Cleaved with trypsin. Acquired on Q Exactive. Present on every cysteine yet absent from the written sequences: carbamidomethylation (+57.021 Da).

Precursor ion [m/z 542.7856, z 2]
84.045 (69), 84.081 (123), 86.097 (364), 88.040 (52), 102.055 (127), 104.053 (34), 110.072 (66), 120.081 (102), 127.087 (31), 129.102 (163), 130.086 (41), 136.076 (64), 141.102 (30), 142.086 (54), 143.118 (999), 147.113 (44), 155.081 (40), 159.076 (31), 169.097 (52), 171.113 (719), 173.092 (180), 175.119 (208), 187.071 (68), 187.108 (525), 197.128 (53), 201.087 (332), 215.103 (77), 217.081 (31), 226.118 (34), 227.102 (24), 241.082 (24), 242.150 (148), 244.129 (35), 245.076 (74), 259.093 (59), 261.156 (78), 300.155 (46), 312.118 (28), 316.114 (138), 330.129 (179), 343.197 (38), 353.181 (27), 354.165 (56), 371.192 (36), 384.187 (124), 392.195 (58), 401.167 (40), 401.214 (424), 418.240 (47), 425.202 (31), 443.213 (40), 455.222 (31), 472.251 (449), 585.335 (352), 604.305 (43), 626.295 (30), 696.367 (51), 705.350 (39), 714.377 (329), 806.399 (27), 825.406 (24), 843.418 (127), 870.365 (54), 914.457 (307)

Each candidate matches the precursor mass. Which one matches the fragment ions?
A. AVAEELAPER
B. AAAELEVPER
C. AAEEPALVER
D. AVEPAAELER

Answer A: AVAEELAPER. Per candidate, the matched b and y ions number 10 for A, 2 for B, 2 for C and 4 for D.

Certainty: 99%
Fragment annotation: a(2) = 143.118 | b(2) = 171.113 | y(4) = 472.251 | y(3) = 401.214 | immonium L/I = 86.097 | y(5) = 585.335 | int AE = 201.087 | y(6) = 714.377 | y(8) = 914.457 | y(1) = 175.119 | int AE-CO = 173.092 | int AEE = 330.129 | b(3) = 242.150 | immonium E = 102.055 | y(7) = 843.418 | y(3)-NH3 = 384.187 | immonium E-H2O = 84.045 | int EE = 259.093 | int AP = 169.097 | y(6)-H2O = 696.367 | int AEEL = 443.213 | a(4) = 343.197 | b(4) = 371.192 | y(4)-NH3 = 455.222 | int AP-CO = 141.102 | int AEE-H2O = 312.118 | b(4)-H2O = 353.181 | y(7)-H2O = 825.406 | int PE = 227.102 | int EE-H2O = 241.082
Probably co-isolated: LGEEFDETTADDRK/3 at m/z 542.58, with y(1) = 147.113 | b(3) = 300.155 | y(3) = 418.240 | y(5) = 604.305 | y(6) = 705.350 | y(7) = 806.399